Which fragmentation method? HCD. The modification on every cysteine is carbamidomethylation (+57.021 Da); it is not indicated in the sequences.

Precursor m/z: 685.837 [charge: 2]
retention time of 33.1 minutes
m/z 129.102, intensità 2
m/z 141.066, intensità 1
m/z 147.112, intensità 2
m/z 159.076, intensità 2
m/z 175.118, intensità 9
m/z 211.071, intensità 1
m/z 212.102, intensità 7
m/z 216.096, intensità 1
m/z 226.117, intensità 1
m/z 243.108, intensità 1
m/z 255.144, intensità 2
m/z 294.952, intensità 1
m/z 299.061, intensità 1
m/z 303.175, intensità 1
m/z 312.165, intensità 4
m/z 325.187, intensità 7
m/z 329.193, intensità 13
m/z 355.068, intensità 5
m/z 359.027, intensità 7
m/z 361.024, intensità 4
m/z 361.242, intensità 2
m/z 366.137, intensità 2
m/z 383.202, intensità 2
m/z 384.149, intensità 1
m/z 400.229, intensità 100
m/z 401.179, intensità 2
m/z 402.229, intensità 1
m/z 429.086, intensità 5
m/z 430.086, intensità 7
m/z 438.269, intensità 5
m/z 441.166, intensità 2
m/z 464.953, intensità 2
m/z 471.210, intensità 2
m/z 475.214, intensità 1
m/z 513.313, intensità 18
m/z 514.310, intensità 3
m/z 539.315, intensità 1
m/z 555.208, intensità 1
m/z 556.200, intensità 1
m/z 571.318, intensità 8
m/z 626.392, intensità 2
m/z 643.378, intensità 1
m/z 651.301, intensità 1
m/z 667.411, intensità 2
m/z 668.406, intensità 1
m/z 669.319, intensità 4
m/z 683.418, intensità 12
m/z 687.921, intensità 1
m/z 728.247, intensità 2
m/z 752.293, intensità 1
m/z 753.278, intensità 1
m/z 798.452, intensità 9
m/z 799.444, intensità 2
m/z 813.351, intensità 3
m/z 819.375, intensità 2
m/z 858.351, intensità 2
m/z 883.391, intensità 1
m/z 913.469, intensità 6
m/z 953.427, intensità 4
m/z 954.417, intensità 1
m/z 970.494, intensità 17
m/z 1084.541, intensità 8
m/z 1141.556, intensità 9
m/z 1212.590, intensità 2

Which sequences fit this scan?
ASAGNGDDGLIPQR, high, 99%

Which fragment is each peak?
y1 = 175.118; y2 = 303.175; y3 = 400.229; y4 = 513.313; y5 = 626.392; y6 = 683.418; y7 = 798.452; y8 = 913.469; y9 = 970.494; y10 = 1084.541; y11 = 1141.556; y12 = 1212.590; b2 = 159.076; b5 = 401.179; b10 = 858.351; y3-NH3 = 383.202; b2-H2O = 141.066; b3-H2O = 212.102; b5-NH3 = 384.149; b6-NH3 = 441.166; b7-H2O = 555.208; b7-NH3 = 556.200; b9-NH3 = 728.247; b11-H2O = 953.427; b11-NH3 = 954.417; int. SAG = 216.096; int. PQ = 226.117; int. AGN = 243.108

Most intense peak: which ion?
mz=400.229; ion=y3; description=the last 3 residues (PQR), charge 1+

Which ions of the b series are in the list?
b2, b5 and b10.

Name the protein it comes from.
POTE ankyrin domain family member B2 (POTEB2, H3BUK9), residues 400 to 413 (shared; other genes: 4).